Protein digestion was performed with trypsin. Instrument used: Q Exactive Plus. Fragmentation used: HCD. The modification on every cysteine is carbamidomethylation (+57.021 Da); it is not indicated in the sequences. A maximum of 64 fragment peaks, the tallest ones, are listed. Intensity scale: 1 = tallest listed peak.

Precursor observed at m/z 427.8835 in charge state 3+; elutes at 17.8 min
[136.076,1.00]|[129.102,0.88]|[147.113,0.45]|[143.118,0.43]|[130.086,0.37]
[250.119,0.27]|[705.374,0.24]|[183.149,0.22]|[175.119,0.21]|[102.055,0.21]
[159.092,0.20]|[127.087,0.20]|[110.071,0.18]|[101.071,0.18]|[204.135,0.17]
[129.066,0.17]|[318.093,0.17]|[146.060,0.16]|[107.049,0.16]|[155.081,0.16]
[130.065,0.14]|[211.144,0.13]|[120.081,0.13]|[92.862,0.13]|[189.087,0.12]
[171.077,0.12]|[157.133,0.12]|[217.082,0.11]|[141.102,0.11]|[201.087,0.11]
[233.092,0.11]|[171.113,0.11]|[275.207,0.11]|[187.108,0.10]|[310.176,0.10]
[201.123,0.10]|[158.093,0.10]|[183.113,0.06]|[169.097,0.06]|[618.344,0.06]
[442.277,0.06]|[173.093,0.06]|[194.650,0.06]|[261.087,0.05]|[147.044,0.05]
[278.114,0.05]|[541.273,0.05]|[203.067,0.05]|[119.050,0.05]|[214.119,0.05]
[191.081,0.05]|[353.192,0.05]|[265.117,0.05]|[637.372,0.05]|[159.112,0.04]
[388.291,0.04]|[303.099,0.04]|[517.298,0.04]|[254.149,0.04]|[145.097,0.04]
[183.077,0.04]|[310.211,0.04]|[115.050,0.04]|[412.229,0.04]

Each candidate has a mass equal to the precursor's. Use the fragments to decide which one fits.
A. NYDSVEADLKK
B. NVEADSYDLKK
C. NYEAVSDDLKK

C, NYEAVSDDLKK.

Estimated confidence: confident, 99%
Ion assignments: 102.055 E immonium | 129.102 y1-H2O | 130.086 y1-NH3 | 136.076 Y immonium | 147.113 y1 | 194.650 y3 2+ | 250.119 a2 | 261.087 b2-NH3 | 275.207 y2 | 278.114 b2 | 318.093 internal SDD | 353.192 y6 2+ | 388.291 y3 | 618.344 y5 | 705.374 y6